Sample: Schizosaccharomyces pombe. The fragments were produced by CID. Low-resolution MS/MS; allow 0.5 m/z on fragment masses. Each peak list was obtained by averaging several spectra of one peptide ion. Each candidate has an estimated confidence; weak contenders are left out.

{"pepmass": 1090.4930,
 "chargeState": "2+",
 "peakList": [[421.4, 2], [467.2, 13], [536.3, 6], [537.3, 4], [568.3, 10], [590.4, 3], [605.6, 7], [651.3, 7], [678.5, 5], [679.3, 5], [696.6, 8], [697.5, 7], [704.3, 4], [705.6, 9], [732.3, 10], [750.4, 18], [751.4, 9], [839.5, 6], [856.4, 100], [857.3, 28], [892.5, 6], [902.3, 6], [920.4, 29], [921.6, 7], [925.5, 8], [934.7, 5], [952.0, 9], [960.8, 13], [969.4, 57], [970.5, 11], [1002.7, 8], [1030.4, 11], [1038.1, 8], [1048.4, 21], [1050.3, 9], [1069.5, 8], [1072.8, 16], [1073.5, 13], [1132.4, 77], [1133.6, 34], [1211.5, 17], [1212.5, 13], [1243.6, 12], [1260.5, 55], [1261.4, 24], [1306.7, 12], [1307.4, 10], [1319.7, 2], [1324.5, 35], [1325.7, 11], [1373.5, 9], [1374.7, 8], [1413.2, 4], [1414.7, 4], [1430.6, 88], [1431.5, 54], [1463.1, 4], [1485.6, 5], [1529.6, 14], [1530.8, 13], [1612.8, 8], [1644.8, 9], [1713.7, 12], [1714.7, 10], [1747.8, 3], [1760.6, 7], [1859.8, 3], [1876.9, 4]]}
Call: FLC(cam)DDVGLQYIC(cam)QTYER (prob. 99%)
PTMs: carbamidomethylation on C3 and carbamidomethylation on C12
Molecular formula: C95H142N24O31S2
Share of listed intensity explained: 79%
Backbone bonds with an ion: 11 of 16
Source protein: Cell differentiation protein rcd1 (rcd1, Q92368)
Residues: 181-197
Ions assigned:
  467.2 y3
  568.3 y4
  856.4 y6
  969.4 y7
  1132.4 y8
  1260.5 y9
  1373.5 y10
  1430.6 y11
  1529.6 y12
  1644.8 y13
  536.3 b4
  651.3 b5
  750.4 b6
  920.4 b8
  1048.4 b9
  1211.5 b10
  1324.5 b11
  1612.8 b13
  1713.7 b14
  1876.9 b15
  732.3 b6-H2O
  902.3 b8-H2O
  1030.4 b9-H2O
  1306.7 b11-H2O
  1859.8 b15-NH3
  751.4 b6 isotope
  857.3 y6 isotope
  921.6 b8 isotope
  970.5 y7 isotope
  1133.6 y8 isotope
  1212.5 b10 isotope
  1261.4 y9 isotope
  1325.7 b11 isotope
  1374.7 y10 isotope
  1431.5 y11 isotope
  1714.7 b14 isotope